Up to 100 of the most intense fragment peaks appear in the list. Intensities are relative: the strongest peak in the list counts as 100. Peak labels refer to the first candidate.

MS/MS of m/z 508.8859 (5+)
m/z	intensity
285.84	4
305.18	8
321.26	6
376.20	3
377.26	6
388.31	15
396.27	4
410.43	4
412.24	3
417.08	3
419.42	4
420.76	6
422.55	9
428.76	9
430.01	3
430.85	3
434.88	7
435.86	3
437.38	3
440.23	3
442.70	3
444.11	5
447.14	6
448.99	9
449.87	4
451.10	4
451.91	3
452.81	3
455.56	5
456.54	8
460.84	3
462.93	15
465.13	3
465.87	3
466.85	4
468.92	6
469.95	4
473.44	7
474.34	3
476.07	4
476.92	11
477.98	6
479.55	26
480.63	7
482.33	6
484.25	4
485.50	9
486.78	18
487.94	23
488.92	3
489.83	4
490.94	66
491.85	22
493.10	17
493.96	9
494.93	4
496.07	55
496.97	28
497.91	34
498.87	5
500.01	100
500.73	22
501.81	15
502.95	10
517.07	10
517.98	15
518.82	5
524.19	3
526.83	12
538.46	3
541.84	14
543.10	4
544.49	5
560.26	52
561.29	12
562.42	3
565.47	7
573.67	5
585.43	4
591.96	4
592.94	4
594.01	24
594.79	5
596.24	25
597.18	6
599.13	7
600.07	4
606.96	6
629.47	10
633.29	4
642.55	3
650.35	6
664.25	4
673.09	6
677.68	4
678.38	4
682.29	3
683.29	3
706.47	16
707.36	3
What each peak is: 376.20 [y3], 541.84 [b4^2], 560.26 [y5], 561.29 [y5 isotope], 594.01 [y8^2], 629.47 [y9^2], 650.35 [b3], 706.47 [b8^2]
Shortlist:
  (tmtpro)-TEDK(tmtpro)NSAGHK(tmtpro)PSSNR	almost certain
Molecular formula: C88[13C]21H181N27[15N]6O35
Theoretical neutral mass: 2539.3924 Da
Matched intensity: 13%
Bonds covered: 7 of 14
Protein match: AF4/FMR2 family member 4 (AFF4, Q9UHB7)
Species: Homo sapiens

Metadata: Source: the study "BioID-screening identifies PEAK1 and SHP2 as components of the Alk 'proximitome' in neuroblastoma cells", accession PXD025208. Organism of origin: Homo sapiens. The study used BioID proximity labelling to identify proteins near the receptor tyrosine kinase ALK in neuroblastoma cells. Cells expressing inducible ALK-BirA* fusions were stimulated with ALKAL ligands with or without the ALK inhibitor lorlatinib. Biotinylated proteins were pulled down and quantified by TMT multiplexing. Sample conditions: strain: neuroblastoma cell line expressing inducible ALK-BirA*; material: cells; extract: streptavidin pull-down of biotinylated proteins. Protein digestion was performed with trypsin. Spectra were recorded on Orbitrap Fusion Lumos using CID fragmentation. Fragment tolerance: 0.5 m/z.